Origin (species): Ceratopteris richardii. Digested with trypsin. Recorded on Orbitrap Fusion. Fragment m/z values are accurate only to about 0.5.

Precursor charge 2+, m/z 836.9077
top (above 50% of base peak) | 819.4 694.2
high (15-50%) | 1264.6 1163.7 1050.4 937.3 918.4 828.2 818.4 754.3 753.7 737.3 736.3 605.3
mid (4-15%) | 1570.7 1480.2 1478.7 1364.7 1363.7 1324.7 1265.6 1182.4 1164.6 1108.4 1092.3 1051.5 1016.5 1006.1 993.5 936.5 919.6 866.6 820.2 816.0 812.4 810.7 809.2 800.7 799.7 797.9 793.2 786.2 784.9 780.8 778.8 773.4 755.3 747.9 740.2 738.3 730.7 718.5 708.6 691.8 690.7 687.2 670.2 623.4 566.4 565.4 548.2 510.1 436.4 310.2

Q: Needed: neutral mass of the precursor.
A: A neutral mass of 1671.801 Da follows from (m/z − 1.00728) × 2.

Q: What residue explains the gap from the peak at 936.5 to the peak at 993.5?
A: They sit 57.0 apart, and that matches glycine (G) (residue mass 57.0).

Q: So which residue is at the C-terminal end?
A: Lysine, written K.

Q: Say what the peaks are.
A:
- 737.3: y7
- 937.3: y9 +TV
- 1050.4: y10 +L
- 1163.7: y11 +I
- 1264.6: y12 +T
- 1363.7: y13 +V
- 1478.7: y14 +D
- 310.2: b3 +GHD
- 510.1: b5 +VT
- 623.4: b6 +I
- 736.3: b7 +L
- 936.5: b9 +TV
- 993.5: b10 +G
- 1324.7: b13 +DES
- 548.2: y5-NH3
- 818.4: y8-H2O
- 605.3: b6-H2O
- 718.5: b7-H2O
- 819.4: b8-H2O
- 918.4: b9-H2O
- 828.2: prec-H2O^2+
- 738.3: y7 13C
- 919.6: b9-H2O 13C
- 1051.5: y10 13C
- 1164.6: y11 13C
- 1265.6: y12 13C
- 1364.7: y13 13C

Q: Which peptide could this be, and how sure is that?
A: GHDVTILTVGDESSDK (confidence 99%)